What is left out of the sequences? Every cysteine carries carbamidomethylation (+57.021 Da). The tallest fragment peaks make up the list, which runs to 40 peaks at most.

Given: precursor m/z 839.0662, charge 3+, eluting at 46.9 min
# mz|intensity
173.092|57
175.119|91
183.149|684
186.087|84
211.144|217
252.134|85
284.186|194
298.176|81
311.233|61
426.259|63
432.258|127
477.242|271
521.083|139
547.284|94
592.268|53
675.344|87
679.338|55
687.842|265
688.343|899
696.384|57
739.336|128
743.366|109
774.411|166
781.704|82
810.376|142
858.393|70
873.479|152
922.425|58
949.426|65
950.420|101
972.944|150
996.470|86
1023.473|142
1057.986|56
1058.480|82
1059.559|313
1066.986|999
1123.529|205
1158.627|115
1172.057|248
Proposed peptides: {"ATPISTTENDRFWSVAFDSTNR": "99%"}
Mods: none
Elemental formula: C109H163N31O38
Monoisotopic mass: 2514.1775 Da
Precursor error: -0.3 ppm
Bonds covered: 13 of 21
Organism: Myxococcus xanthus
Neutral mass: 2514.177 Da
Annotated peaks: y18 2+ at 1066.986, internal PI-CO at 183.149, y4 at 477.242, y20 2+ at 1172.057, internal PI at 211.144, y19 2+ at 1123.529, y16 2+ at 972.944, y7 at 810.376, y17 2+ at 1023.473, y6 at 739.336, y12 2+ at 743.366, y1 at 175.119, y9 at 996.470, b3-H2O at 252.134, y20 3+ at 781.704, y18-NH3 2+ at 1058.480, internal PIS at 298.176, y15 2+ at 922.425, b2 at 173.092, y18-H2O 2+ at 1057.986, y5 at 592.268
Probably mixed in: GQEGFVWVVQDGTVR [z=2] - b2 at 186.087, y4 at 432.258, y5 at 547.284, y6 at 675.344, y7 at 774.411, y8 at 873.479, y9 at 1059.559, y10 at 1158.627

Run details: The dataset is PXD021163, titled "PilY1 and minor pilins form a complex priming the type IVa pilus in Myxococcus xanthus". The analysed material came from Myxococcus xanthus DK 1622. Sample details: strain: DK1622 derivative. The proteins had been digested by trypsin. Mass spectrometer used: Q Exactive.